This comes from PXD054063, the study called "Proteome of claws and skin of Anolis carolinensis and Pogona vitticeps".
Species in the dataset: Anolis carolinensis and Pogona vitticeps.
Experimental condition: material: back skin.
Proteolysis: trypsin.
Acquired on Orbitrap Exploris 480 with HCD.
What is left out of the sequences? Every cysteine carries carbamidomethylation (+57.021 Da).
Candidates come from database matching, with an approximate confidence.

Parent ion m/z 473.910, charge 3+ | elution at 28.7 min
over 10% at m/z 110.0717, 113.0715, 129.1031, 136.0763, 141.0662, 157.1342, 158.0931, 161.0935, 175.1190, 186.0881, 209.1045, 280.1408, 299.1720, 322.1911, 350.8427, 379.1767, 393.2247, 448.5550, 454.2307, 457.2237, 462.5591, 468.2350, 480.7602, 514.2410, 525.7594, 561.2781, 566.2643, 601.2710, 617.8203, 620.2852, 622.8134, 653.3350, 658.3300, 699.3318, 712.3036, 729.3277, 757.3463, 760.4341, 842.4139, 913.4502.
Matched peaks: 514.2410: y4+, 601.2710: y5+, 729.3277: y6+, 842.4139: y7+, 913.4502: y8+, 525.7594: y9++, 561.2781: y10++, 617.8203: y11++, 653.3350: y12++, 186.0881: b2+, 299.1720: b3+, 712.3036: y6-NH3+, 158.0931: a2+, 468.2350: parent-NH3+++, 209.1045: AH internal, 280.1408: AHA internal, 322.1911: LAH internal, 393.2247: ALAH internal, 110.0717: immonium H
Match: NALAHALQSSRHD 99%
Measured neutral mass: 1418.708 Da
Specificity: one end was not made by the enzyme
Residues the ladder does not order: S10-D13